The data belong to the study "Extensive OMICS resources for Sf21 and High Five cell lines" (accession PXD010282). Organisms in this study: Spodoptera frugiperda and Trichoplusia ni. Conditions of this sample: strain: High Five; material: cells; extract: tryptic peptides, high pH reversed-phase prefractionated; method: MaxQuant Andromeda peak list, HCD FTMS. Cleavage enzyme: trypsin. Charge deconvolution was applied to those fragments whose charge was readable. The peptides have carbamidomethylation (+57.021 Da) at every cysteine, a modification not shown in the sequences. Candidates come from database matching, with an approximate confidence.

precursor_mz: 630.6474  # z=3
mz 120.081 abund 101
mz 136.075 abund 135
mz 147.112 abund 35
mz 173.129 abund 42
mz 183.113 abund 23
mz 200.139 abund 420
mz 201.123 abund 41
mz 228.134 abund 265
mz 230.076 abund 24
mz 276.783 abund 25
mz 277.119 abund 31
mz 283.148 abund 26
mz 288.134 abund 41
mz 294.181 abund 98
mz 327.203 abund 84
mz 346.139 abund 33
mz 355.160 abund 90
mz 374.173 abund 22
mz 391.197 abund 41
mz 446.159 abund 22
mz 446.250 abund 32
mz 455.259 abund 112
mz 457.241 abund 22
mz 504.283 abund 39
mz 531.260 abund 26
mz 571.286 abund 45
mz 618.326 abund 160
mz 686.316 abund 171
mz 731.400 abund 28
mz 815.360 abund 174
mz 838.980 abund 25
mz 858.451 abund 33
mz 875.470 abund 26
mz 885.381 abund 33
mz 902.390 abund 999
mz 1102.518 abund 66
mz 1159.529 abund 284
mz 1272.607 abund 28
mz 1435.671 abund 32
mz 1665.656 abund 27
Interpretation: NIVQYLGSISEDNYFK 99%
Modifications: none
Molecular formula: C86H128N20O28
Error: -0.2 ppm
Matched intensity: 88%
Precursor neutral mass: 1888.920 Da
Order not shown by the fragments: N1-I2
Fragment matches:
120.08: Imm-F
136.08: Imm-Y
147.11: y1
173.13: internal-SI-CO
183.11: internal-SI-H2O
200.14: a2
201.12: internal-SI
228.13: b2
230.08: internal-DN
294.18: y2
327.20: b3
391.20: internal-VQY
455.26: b4
457.24: y3
504.28: internal-IVQY
571.29: y4
618.33: b5
686.32: y5
731.40: b6
815.36: y6
875.47: b8
902.39: y7
1102.52: y9
1159.53: y10
1272.61: y11
1435.67: y12